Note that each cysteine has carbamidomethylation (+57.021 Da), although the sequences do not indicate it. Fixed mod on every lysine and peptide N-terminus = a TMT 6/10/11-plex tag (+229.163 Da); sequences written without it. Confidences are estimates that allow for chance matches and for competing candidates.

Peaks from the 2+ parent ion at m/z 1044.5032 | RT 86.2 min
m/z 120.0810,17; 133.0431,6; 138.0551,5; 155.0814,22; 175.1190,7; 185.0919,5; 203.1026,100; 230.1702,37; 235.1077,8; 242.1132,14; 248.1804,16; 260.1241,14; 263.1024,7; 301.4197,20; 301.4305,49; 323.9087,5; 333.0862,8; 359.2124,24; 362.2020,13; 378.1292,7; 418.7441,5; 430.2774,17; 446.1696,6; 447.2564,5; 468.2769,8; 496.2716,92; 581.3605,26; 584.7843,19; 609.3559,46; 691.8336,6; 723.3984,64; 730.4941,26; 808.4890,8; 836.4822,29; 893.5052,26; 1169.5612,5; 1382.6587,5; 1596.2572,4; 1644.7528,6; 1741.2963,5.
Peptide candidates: {"EHINLGCDVDFDIAGPS": "99%"}
PTMs: only the fixed ones; Elemental formula: C87[13C]4H139N22[15N]O31S; Error: +4.1 ppm; Backbone bonds with an ion: 11 of 16; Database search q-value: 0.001; Protein match: Non-selective voltage-gated ion channel VDAC1 (Vdac1, Q60932); Residues: 134-150; Taxon: Mus musculus; Neutral mass: 2086.992 Da; Specificity: one end was not made by the enzyme; Residues the ladder does not order: C7-D8, V9-D10, F11-D12, I13-A14, P16-S17
Fragment ions: 120.0810: immonium F; 133.0431: immonium C(cam); 155.0814: internal GP; 185.0919: y(2)-H2O; 203.1026: y(2); 230.1702: intact tag; 235.1077: internal DF-CO; 242.1132: y(3)-H2O; 260.1241: y(3); 263.1024: internal DF; 333.0862: internal GCD; 359.2124: b(1); 378.1292: internal DFD; 446.1696: internal LGCD; 468.2769: a(2); 496.2716: b(2); 581.3605: a(3); 584.7843: b(8)(2+); 609.3559: b(3); 691.8336: b(10)(2+); 723.3984: b(4); 808.4890: a(5); 836.4822: b(5); 893.5052: b(6); 1382.6587: b(10); 1644.7528: b(12)

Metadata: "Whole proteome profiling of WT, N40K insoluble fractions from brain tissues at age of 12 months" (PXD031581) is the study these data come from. Sample source (organism): Mus musculus. The sample: run type: fraction series; material: hippocampus; time: 12 months of age; extract: RIPA-insoluble fraction (8 M urea, 2% SDS); tmt mix: wild type and N40K transgenic; fraction: 30. Enzyme: trypsin. Precursors were fragmented using HCD; instrument: Q Exactive HF.